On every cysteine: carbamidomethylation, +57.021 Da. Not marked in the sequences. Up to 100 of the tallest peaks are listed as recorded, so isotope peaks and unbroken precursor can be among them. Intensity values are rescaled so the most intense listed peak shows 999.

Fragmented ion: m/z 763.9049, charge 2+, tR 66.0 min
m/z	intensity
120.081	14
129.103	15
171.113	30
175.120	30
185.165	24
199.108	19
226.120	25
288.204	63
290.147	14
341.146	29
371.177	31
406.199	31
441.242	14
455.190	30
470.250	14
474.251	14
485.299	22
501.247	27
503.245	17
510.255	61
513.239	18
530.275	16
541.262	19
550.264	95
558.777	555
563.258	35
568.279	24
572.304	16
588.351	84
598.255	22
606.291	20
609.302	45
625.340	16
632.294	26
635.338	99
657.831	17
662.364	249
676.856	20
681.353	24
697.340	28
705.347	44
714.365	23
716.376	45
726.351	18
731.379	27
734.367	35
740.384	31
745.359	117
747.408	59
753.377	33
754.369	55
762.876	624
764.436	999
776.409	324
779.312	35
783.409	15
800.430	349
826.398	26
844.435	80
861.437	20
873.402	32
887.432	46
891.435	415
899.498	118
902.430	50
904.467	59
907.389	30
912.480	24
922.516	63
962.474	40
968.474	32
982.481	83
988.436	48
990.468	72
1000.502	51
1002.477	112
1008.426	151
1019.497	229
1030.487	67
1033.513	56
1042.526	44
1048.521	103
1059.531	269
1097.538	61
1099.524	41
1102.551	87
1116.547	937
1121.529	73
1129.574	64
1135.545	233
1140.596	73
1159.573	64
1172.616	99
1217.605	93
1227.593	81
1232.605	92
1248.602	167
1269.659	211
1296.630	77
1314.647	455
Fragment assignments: y1 +R 175.120, y6 662.364, y7 +N 776.409, y8 +D 891.435, y9 +Q 1019.497, y9^2 510.255, y10 +P 1116.547, y10^2 558.777, y11 +T 1217.605, y11^2 609.302, y12 +P 1314.647, y12^2 657.831, y9-17 1002.477, y9-18^2 501.247, y10-17 1099.524, y10-17^2 550.264, y12-18 1296.630, b7-17 734.367, a2 185.165, int(PT-28) 171.113, int(PT) 199.108, int(PQ) 226.120, int(PQD) 341.146, int(PQDN) 455.190, immonium F 120.081
What it could be:
- LVPTPQDNPTFAAR (confidence 0.99)
Modified residues: none
Calculated mass: 1525.7889 Da
Precursor mass error: +4.2 ppm
Intensity explained: 40%
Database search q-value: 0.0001
From protein: Probable ATP-dependent 6-phosphofructokinase (BN1205_090400, B6KFH7)
Protein's organism: Toxoplasma gondii
Neutral mass: 1525.795 Da
Residues the ladder does not order: L1-V2, P9-A13

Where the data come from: The study covers Homo sapiens and Toxoplasma gondii RH. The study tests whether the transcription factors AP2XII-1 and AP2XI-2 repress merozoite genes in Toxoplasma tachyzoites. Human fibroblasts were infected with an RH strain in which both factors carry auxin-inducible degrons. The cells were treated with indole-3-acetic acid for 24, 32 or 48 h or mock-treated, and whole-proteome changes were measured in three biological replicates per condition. The sample: strain: RH AP2XII-1 mAID / AP2XI-2 mAID; material: infected human foreskin fibroblast cells; genotype: AP2XII-1 and AP2XI-2 conditional double knockdown (auxin-inducible degron); treatment: indole-3-acetic acid (AP2 depletion); time: 48 h; medium: DMEM with 10% fetal bovine serum. Peptides were generated by digestion with trypsin. Instrument of acquisition: Q Exactive HF.